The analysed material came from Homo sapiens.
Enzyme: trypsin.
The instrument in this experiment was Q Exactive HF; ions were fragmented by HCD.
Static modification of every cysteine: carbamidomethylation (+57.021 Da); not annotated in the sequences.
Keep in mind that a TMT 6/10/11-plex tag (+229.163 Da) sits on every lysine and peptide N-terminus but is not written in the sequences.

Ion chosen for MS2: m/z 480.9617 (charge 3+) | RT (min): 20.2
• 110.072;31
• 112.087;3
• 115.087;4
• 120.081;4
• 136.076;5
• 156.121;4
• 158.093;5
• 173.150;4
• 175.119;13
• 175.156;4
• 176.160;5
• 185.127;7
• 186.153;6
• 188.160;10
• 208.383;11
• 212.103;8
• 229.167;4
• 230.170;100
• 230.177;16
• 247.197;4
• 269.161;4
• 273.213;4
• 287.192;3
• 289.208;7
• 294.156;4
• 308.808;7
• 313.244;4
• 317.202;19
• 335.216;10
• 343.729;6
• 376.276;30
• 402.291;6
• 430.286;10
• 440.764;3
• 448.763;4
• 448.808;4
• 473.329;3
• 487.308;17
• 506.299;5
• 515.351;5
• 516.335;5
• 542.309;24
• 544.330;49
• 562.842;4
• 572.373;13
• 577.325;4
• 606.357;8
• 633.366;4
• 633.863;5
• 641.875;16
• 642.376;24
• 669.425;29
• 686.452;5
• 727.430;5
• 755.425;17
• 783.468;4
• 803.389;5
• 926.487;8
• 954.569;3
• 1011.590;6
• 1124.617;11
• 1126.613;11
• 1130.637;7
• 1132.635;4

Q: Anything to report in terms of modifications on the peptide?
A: None to report.

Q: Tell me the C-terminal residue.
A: Lysine, K.

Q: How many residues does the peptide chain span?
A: The peptide is 10 residues long.

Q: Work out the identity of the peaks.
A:
376.276 y1 +K
686.452 y4 +PGR
343.729 y4^2
954.569 y7 +GPN
1011.590 y8 +G
506.299 y8^2
562.842 y9^2 +I
317.202 b1 +S
430.286 b2 +I
487.308 b3 +G
544.330 b4 +G
755.425 b6 +PN
515.351 y2-17
572.373 y3-17
669.425 y4-17
335.216 y4-17^2
783.468 y5-17
440.764 y6-17^2
289.208 a1
402.291 a2
516.335 a4
727.430 a6
212.103 internal-GGP
112.087 imm R-17
230.170 intact tag

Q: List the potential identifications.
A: SIGGPNPGRK
Probability correct: 99%